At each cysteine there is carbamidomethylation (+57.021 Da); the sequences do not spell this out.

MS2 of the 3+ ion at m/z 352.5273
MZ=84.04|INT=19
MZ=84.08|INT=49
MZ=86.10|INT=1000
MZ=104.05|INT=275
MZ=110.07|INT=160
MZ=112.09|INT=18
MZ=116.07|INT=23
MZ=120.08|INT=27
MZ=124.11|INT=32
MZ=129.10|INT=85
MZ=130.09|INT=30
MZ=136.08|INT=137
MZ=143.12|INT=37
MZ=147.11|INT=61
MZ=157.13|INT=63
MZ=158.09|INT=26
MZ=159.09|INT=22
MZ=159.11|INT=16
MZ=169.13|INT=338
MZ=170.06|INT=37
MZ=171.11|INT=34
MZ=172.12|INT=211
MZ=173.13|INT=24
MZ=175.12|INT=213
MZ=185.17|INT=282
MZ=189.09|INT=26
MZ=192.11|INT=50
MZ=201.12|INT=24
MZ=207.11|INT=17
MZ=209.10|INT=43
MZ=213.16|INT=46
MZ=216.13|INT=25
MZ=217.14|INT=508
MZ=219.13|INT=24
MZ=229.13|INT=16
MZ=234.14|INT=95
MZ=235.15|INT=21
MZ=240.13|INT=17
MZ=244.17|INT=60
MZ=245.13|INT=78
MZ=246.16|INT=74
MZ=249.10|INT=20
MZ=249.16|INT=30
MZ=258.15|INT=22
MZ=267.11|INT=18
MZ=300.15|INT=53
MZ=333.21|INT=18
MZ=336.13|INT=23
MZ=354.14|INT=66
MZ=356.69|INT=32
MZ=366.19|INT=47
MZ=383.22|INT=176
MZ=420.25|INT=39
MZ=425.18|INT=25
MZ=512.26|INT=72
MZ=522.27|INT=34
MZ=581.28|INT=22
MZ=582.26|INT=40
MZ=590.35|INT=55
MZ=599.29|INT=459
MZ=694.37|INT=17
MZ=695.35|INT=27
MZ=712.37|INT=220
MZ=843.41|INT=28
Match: VLMLSEHAR - 99%
Modified residues: none
Elemental formula: C45H78N14O13S
Theoretical neutral mass: 1054.5593 Da
Mass error: +0.7 ppm
Intensity explained: 71%
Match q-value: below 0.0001
Measured neutral mass: 1054.560 Da
Annotation:
MZ=84.04|INT=19 [immonium E-H2O]
MZ=84.08|INT=49 [n/a]
MZ=86.10|INT=1000 [immonium L/I]
MZ=104.05|INT=275 [immonium M]
MZ=110.07|INT=160 [immonium H]
MZ=112.09|INT=18 [immonium R-NH3]
MZ=116.07|INT=23 [n/a]
MZ=120.08|INT=27 [n/a]
MZ=124.11|INT=32 [n/a]
MZ=129.10|INT=85 [n/a]
MZ=130.09|INT=30 [n/a]
MZ=136.08|INT=137 [n/a]
MZ=143.12|INT=37 [n/a]
MZ=147.11|INT=61 [n/a]
MZ=157.13|INT=63 [n/a]
MZ=158.09|INT=26 [y1-NH3]
MZ=159.09|INT=22 [n/a]
MZ=159.11|INT=16 [n/a]
MZ=169.13|INT=338 [n/a]
MZ=170.06|INT=37 [n/a]
MZ=171.11|INT=34 [n/a]
MZ=172.12|INT=211 [n/a]
MZ=173.13|INT=24 [LS-CO internal]
MZ=175.12|INT=213 [y1]
MZ=185.17|INT=282 [a2]
MZ=189.09|INT=26 [n/a]
MZ=192.11|INT=50 [y3++]
MZ=201.12|INT=24 [LS internal]
MZ=207.11|INT=17 [n/a]
MZ=209.10|INT=43 [HA internal]
MZ=213.16|INT=46 [b2]
MZ=216.13|INT=25 [n/a]
MZ=217.14|INT=508 [LM-CO internal]
MZ=219.13|INT=24 [n/a]
MZ=229.13|INT=16 [y2-NH3]
MZ=234.14|INT=95 [n/a]
MZ=235.15|INT=21 [n/a]
MZ=240.13|INT=17 [n/a]
MZ=244.17|INT=60 [n/a]
MZ=245.13|INT=78 [LM internal]
MZ=246.16|INT=74 [y2]
MZ=249.10|INT=20 [EH-H2O internal]
MZ=249.16|INT=30 [n/a]
MZ=258.15|INT=22 [n/a]
MZ=267.11|INT=18 [EH internal]
MZ=300.15|INT=53 [y5++]
MZ=333.21|INT=18 [n/a]
MZ=336.13|INT=23 [SEH-H2O internal]
MZ=354.14|INT=66 [SEH internal]
MZ=356.69|INT=32 [y6++]
MZ=366.19|INT=47 [y3-NH3]
MZ=383.22|INT=176 [y3]
MZ=420.25|INT=39 [n/a]
MZ=425.18|INT=25 [SEHA internal]
MZ=512.26|INT=72 [y4]
MZ=522.27|INT=34 [n/a]
MZ=581.28|INT=22 [y5-H2O]
MZ=582.26|INT=40 [y5-NH3]
MZ=590.35|INT=55 [n/a]
MZ=599.29|INT=459 [y5]
MZ=694.37|INT=17 [y6-H2O]
MZ=695.35|INT=27 [y6-NH3]
MZ=712.37|INT=220 [y6]
MZ=843.41|INT=28 [y7]

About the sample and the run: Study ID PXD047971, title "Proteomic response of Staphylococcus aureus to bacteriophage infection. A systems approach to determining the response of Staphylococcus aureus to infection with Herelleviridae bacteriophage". The sample comes from Staphylococcus aureus. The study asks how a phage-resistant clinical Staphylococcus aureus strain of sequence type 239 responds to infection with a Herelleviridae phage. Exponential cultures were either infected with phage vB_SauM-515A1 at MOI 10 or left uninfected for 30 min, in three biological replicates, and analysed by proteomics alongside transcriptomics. Experimental condition: strain: SA191REV (sequence type 239); material: cells; medium: LB. The peptides come from proteins digested with trypsin. What were the spectra measured on? Q Exactive HF.